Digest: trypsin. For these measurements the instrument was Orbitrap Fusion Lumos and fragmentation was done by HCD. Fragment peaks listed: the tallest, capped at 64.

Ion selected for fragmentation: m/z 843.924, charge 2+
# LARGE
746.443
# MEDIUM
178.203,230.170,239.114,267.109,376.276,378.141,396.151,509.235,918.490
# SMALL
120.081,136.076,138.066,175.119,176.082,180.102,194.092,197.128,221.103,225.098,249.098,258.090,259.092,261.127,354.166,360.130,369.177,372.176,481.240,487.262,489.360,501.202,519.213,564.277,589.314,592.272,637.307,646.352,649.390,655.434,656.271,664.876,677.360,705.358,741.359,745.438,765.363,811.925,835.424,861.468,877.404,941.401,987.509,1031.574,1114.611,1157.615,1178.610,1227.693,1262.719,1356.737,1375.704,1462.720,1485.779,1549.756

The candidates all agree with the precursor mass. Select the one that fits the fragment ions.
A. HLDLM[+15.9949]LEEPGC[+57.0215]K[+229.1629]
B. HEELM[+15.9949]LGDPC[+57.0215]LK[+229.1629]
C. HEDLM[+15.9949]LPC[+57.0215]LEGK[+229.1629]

Answer: B

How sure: firm, 99%
Peak identities: 230.170 cleaved tag, 239.114 a2, 249.098 b2-H2O, 258.090 internal PC[+57.0215], 259.092 internal EE, 261.127 internal LM[+15.9949], 267.109 b2, 354.166 internal EEL-H2O, 372.176 internal EEL, 376.276 y1, 378.141 b3-H2O, 396.151 b3, 481.240 a4, 489.360 y2, 509.235 b4, 519.213 internal EELM[+15.9949], 592.272 b5-CH4SO, 646.352 y9^2, 649.390 y3, 656.271 b5, 705.358 b6-CH4SO, 746.443 y4, 811.925 parent-CH4SO^2, 861.468 y5, 877.404 b8-CH4SO, 918.490 y6, 941.401 b8, 1031.574 y7, 1114.611 y8-CH4SO, 1178.610 y8, 1227.693 y9-CH4SO, 1356.737 y10-CH4SO, 1485.779 y11-CH4SO